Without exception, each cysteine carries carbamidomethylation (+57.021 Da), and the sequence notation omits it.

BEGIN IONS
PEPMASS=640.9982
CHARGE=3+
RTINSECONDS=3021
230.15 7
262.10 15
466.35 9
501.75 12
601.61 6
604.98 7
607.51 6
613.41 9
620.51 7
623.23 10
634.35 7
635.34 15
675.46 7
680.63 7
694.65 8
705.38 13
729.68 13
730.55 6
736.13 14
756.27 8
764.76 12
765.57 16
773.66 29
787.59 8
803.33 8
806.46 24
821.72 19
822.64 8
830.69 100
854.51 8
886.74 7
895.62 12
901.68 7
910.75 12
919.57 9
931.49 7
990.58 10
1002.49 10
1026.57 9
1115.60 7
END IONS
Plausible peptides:
1. TCNSARIQALTAKASTDL | 99%
Mods: only the fixed ones; Molecular formula: C78H137N25O29S; Precursor mass error: -0.4 ppm; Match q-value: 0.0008; Protein's organism: Pogona vitticeps; Measured neutral mass: 1919.973 Da; Residues whose order the peaks leave open: S4-A5, R6-I7, K13-S15, T16-D17
Assignments:
y6: 634.35
y7: 705.38
y8: 806.46
y9: 919.57
y10: 990.58
y13^2: 694.65
y15^2: 773.66
y16^2: 830.69
y17^2: 910.75
b2: 262.10
b7: 803.33
b8: 931.49
b8^2: 466.35
b9: 1002.49
b9^2: 501.75
b10: 1115.60
b15^2: 787.59
b17^2: 895.62

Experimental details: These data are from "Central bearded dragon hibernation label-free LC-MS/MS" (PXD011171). The sample was sourced from Pogona vitticeps. The peptides result from digestion with trypsin. What were the spectra measured on? Orbitrap Fusion Lumos. The fragment scans are low resolution (about ±0.5 m/z).